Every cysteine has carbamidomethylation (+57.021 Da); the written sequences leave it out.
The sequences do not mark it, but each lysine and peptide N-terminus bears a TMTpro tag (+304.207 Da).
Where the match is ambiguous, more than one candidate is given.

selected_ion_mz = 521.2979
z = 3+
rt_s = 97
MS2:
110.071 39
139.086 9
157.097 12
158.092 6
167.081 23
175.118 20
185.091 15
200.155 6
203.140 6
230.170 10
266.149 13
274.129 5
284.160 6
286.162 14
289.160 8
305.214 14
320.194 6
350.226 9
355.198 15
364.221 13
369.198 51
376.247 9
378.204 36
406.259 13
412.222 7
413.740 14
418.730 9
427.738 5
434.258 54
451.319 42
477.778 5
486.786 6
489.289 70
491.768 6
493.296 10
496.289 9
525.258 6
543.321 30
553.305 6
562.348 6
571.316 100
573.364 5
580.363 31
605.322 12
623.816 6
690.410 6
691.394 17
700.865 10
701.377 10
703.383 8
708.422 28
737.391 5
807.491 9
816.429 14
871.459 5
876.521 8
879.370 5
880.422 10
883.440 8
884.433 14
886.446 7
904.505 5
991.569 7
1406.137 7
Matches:
* EHPSVQEK (near certain, 99%)
Molecular formula: C56[13C]14H114N14[15N]4O21
Mass error: -2.4 ppm
Explained intensity: 63%
Backbone bonds with an ion: 6 of 7
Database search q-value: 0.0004
Protein: C-Jun-amino-terminal kinase-interacting protein 3 (MAPK8IP3, Q9UPT6)
Position in protein: 560-567
Precursor neutral mass: 1560.872 Da
Order not shown by the fragments: P3-S4
Matched peaks:
451.319,y1
580.363,y2
708.422,y3
807.491,y4
991.569,y6
496.289,y6(2+)
434.258,b1
571.316,b2
286.162,b2(2+)
378.204,b4(2+)
427.738,b5(2+)
491.768,b6(2+)
562.348,y2-H2O
690.410,y3-H2O
691.394,y3-NH3
553.305,b2-H2O
737.391,b4-H2O
369.198,b4-H2O(2+)
418.730,b5-H2O(2+)
406.259,a1
543.321,a2
157.097,int PS-CO
167.081,int PS-H2O
185.091,int PS
266.149,int PSV-H2O
284.160,int PSV
412.222,int PSVQ
110.071,Imm-H
305.214,whole tag

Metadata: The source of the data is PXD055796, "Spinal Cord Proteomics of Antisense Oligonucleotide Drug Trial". This one is from Homo sapiens. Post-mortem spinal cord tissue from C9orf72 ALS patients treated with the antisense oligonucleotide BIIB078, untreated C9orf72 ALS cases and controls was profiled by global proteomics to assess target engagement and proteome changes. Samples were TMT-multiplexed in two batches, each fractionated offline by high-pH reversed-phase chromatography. Recorded for this sample: run type: fraction series; material: spinal cord tissue; extract: high-pH reversed-phase peptide fraction; fraction: 56. Protease: trypsin. Spectra were recorded on Orbitrap Astral using HCD fragmentation.